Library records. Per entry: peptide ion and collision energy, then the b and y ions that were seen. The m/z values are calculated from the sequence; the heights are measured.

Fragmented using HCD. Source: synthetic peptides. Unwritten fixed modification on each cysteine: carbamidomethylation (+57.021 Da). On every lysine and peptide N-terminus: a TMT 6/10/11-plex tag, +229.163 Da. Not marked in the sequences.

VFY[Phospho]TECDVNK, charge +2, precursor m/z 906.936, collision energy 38
329.24 85 b1
376.28 100 y1
476.31 37 b2
490.32 41 y2
589.39 51 y3
704.41 13 y4
719.34 28 b3
820.38 10 b4
864.44 14 y5
949.43 13 b5
993.49 16 y6
1094.53 11 y7
1224.48 30 b7
1323.55 6 b8
1484.63 11 y9

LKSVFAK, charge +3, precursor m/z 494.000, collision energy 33
343.25 17 b1
350.76 20 b2^2
376.28 30 y1
394.28 46 b3^2
443.81 100 b4^2
447.31 36 y2
517.34 29 b5^2
552.86 19 b6^2
569.37 50 y6^2
594.38 69 y3
693.45 9 y4
780.48 15 y5

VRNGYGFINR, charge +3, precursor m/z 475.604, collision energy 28
175.12 76 y1
275.16 4 y4^2
289.16 23 y2
402.25 77 y3
438.75 39 b6^2
512.28 89 b7^2
549.31 74 y4
568.82 62 b8^2
625.85 100 b9^2
826.42 8 y7
1023.56 7 b7

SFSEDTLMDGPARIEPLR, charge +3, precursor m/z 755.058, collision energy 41
175.12 57 y1
288.20 2 y2
317.20 16 b1
385.26 39 y3
392.25 1 y6^2
464.27 11 b2
476.29 2 y8^2
504.80 100 y9^2
514.30 7 y4
551.30 9 b3
627.38 14 y5
680.35 11 b4
684.38 1 y12^2
734.90 6 y13^2
795.37 37 b5
818.90 2 b13^2
896.42 17 b6
939.96 2 b15^2
988.49 1 b16^2
1008.59 4 y9
1009.50 7 b7
1140.54 1 b8
1255.57 5 b9

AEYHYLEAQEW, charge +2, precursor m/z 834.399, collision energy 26
205.10 10 y1
301.21 2 b1
334.14 8 y2
430.25 11 b2
447.22 46 b5^2
462.20 6 y3
503.76 34 b6^2
533.24 4 y4
568.28 86 b7^2
593.31 19 b3
603.80 76 b8^2
662.28 4 y5
667.83 73 b9^2
730.37 54 b4
732.35 100 b10^2
775.36 3 y6
893.44 45 b5
938.43 1 y7
1006.52 35 b6
1075.48 2 y8
1135.56 41 b7
1206.60 28 b8
1334.66 10 b9
1463.70 2 b10

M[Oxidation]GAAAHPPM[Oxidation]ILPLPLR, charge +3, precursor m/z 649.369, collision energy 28
175.12 5 y1
392.70 15 b6^2
441.23 3 b7^2
505.26 3 b3
533.33 6 y9^2
563.27 1 b9^2
576.30 2 b4
581.85 100 y10^2
595.39 12 y5
619.81 1 b10^2
647.34 11 b5
676.36 2 b11^2
708.48 3 y6
721.42 6 y13^2
781.43 4 b13^2
784.40 33 b6
821.56 2 y7
886.49 2 b15^2
1065.65 6 y9
1162.70 3 y10

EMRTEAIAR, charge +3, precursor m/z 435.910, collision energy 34
175.12 48 y1
246.16 11 y2
323.68 22 b3^2
330.69 3 y6^2
359.21 33 b1
374.20 2 b4^2
438.73 23 b5^2
474.26 100 y8^2
490.25 13 b2
530.79 34 b7^2
559.32 18 y5
566.31 35 b8^2
660.37 18 y6
947.48 2 b6

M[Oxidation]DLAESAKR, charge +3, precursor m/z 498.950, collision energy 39
175.12 71 y1
266.69 3 y2^2
302.21 4 y3^2
345.73 100 y4^2
377.21 2 b1
410.25 3 y5^2
445.77 7 y6^2
492.23 16 b2
502.31 87 y7^2
559.82 42 y8^2
605.32 6 b3
660.87 7 b8^2
676.35 7 b4
690.45 3 y4
805.40 4 b5
819.49 2 y5
890.53 3 y6

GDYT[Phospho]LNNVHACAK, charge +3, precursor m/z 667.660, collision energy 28
376.28 20 y1
402.22 17 b2
408.22 88 y5^2
447.31 22 y2
457.76 18 y6^2
514.78 15 y7^2
565.28 5 b3
571.80 12 y8^2
607.34 71 y3
628.34 28 y9^2
662.30 62 b9^2
678.38 100 y4
697.82 15 b10^2
777.83 4 b11^2
800.38 3 y11^2
815.44 47 y5
859.38 3 b5
914.51 2 y6
973.42 4 b6
1087.47 7 b7
1186.53 12 b8